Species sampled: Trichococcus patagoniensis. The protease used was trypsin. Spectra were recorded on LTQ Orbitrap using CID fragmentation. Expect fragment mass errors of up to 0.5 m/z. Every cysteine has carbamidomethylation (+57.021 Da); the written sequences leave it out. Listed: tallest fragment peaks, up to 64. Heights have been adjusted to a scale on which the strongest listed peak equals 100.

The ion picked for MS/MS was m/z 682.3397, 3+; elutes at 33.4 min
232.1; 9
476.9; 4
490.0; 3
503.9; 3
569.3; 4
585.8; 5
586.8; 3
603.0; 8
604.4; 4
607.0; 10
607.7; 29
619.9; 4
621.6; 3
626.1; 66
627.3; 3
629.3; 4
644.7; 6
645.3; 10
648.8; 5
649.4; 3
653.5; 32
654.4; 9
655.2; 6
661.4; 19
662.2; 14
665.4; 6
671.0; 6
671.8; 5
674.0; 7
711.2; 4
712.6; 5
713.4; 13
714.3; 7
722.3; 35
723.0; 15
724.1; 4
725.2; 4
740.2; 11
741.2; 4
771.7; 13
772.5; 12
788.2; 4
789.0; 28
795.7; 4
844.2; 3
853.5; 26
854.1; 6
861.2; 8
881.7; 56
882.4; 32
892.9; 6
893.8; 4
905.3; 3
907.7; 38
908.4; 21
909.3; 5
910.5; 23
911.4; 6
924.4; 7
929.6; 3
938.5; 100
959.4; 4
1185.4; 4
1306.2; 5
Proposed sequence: LLNYVHPTFVHVM[+15.9949]MDGR
Posterior probability: 55%
Other candidates: LLNYVHPTFVHVMM[+15.9949]DGR - 40%
Positional isomers that this scan does not fully resolve.
Peak labels, assuming the first: y2 (232.1), b4 (503.9), b5 (603.0), y5-H2O or y15+++ (607.0), y11++ (653.5), b11++ (661.4), y12++ or b6-H2O (722.3), b6 (740.2), b6 iso1 (741.2), y13++ (771.7), y7 (861.2), b15++ (907.7), b8 (938.5)